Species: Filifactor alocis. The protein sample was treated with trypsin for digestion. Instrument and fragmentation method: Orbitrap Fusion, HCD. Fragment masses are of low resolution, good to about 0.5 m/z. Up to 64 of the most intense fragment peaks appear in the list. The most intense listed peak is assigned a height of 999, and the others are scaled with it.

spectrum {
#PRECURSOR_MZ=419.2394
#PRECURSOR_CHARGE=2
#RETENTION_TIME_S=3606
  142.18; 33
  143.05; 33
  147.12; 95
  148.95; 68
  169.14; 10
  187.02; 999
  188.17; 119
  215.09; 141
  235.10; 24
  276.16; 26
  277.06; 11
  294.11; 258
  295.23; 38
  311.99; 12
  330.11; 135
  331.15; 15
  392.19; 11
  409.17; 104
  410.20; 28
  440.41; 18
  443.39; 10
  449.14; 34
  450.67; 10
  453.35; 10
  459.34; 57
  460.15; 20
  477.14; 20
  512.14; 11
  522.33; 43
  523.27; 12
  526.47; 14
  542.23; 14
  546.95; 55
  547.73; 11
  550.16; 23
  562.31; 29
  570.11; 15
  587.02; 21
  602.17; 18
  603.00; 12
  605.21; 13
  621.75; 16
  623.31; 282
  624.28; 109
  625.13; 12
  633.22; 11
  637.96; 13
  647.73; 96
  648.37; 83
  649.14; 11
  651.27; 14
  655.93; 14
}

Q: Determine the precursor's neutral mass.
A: Result 836.464 Da; calc: (m/z − 1.00728) × 2.

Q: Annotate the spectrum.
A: {"y1": 147.12, "a2": 187.02, "b2": 215.09, "y2-H2O": 276.16, "y2": 294.11, "y3": 409.17, "y4": 522.33, "y4 isotope": 523.27, "y5": 623.31, "y5 isotope": 624.28}

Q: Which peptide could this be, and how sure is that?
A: TITLDFK
Certainty: 99%
Also possible: nothing close